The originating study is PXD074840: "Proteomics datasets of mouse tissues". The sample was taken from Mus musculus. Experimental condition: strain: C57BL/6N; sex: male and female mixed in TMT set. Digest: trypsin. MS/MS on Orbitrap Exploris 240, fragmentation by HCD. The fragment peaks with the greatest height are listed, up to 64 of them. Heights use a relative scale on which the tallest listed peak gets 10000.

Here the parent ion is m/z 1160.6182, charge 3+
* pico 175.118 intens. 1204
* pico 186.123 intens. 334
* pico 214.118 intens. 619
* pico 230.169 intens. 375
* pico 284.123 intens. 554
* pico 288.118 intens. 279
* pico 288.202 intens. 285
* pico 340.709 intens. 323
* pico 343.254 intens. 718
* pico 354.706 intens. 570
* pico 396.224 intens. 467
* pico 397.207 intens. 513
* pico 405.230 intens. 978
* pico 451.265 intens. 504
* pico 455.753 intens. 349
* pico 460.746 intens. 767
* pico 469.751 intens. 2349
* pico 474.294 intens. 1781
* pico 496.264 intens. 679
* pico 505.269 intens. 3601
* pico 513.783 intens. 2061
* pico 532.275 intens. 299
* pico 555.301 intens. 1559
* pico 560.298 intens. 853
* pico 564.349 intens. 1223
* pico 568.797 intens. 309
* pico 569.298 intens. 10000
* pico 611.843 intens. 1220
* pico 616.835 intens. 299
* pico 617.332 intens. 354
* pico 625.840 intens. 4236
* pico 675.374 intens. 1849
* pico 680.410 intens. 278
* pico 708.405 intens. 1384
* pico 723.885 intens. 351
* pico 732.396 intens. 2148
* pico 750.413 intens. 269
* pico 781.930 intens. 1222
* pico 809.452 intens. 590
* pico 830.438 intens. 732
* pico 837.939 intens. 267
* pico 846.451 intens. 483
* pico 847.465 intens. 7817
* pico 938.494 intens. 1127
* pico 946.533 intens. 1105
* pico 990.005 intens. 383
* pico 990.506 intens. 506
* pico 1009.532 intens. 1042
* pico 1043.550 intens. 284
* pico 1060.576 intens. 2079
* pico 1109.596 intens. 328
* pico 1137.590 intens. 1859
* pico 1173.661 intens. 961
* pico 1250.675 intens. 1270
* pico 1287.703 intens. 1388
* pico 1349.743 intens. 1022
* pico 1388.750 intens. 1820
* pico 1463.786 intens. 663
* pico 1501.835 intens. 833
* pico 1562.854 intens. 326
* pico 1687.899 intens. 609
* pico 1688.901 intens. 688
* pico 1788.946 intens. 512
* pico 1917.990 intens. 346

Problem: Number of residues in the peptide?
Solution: Number of residues: 29.

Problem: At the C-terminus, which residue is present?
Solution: R (arginine).

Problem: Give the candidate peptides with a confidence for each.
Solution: [+229.1629]-IMPHTEAQIVNVETGELTNLNVPGELYIR [near certain, 99%]

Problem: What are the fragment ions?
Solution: y1 (175.12), y2 (288.20), y3 (451.27), y4 (564.35), y6 (750.41), y7 (847.47), y8 (946.53), y9 (1060.58), y10 (1173.66), y11 (1287.70), y12 (1388.75), y13 (1501.84), y15 (1687.90), y16 (1788.95), y17 (1917.99), b1 (343.25), b2 (474.29), b4 (708.41), b4(2+) (354.71), b5 (809.45), b5(2+) (405.23), b6 (938.49), b6(2+) (469.75), b7 (1009.53), b7(2+) (505.27), b8 (1137.59), b8(2+) (569.30), b9 (1250.68), b9(2+) (625.84), b10 (1349.74), b10(2+) (675.37), b11 (1463.79), b11(2+) (732.40), b12 (1562.85), b12(2+) (781.93), b13(2+) (846.45), b16(2+) (990.01), y7-NH3 (830.44), y9-NH3 (1043.55), b5-H2O(2+) (396.22), b6-H2O(2+) (460.75), b7-H2O(2+) (496.26), b8-H2O(2+) (560.30), b9-H2O(2+) (616.84), b9-NH3(2+) (617.33), b11-NH3(2+) (723.89), b13-NH3(2+) (837.94), a4 (680.41), a8 (1109.60), internal-VN-CO (186.12), internal-VN (214.12), internal-PGE (284.12), internal-ETG (288.12), internal-PGEL (397.21), whole tag (230.17), b16(2+) M+1 (990.51), y15 M+1 (1688.90)